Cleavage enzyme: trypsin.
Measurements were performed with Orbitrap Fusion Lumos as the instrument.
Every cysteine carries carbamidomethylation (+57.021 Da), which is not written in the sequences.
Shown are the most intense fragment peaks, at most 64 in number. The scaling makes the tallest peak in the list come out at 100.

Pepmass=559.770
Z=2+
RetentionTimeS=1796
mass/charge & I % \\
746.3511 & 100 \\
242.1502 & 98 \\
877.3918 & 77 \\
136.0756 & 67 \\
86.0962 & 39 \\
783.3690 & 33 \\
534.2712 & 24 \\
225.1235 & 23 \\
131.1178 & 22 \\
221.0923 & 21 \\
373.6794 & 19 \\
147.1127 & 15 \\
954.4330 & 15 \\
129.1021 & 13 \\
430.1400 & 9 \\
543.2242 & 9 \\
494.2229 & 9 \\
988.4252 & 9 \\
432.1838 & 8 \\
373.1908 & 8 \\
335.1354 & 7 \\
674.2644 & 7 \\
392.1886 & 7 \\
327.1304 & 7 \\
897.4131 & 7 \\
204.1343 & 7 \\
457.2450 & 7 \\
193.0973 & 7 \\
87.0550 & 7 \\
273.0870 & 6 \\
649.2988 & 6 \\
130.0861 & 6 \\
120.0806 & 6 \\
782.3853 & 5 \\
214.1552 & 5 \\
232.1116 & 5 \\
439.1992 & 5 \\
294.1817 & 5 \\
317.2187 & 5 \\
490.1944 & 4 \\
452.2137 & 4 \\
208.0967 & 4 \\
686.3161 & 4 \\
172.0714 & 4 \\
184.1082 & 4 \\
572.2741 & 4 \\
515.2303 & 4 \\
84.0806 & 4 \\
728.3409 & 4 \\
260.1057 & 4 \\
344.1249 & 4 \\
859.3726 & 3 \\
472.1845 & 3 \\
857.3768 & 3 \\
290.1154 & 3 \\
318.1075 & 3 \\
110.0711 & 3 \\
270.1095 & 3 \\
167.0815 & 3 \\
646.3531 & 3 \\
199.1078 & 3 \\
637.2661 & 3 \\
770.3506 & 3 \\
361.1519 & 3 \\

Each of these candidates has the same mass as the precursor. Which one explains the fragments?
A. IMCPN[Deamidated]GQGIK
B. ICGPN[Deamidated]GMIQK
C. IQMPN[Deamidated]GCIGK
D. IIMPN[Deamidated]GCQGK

Candidate C.

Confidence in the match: 0.99
Fragment annotation:
m/z 84.0806: imm(K-17)
m/z 86.0962: imm(L/I)
m/z 129.1021: y1-18
m/z 130.0861: y1-17
m/z 147.1127: y1
m/z 204.1343: y2
m/z 214.1552: a2
m/z 225.1235: b2-17
m/z 232.1116: int(QM-28)
m/z 242.1502: b2
m/z 260.1057: int(QM)
m/z 270.1095: int(PN[Deamidated]G)
m/z 317.2187: y3
m/z 344.1249: int(MPN[Deamidated])
m/z 373.1908: b3
m/z 373.6794: y7^2
m/z 430.1400: int(PN[Deamidated]GC)
m/z 439.1992: y8^2
m/z 472.1845: int(QMPN[Deamidated])
m/z 534.2712: y5
m/z 543.2242: int(PN[Deamidated]GCI)
m/z 649.2988: y6
m/z 746.3511: y7
m/z 877.3918: y8
m/z 988.4252: y9-17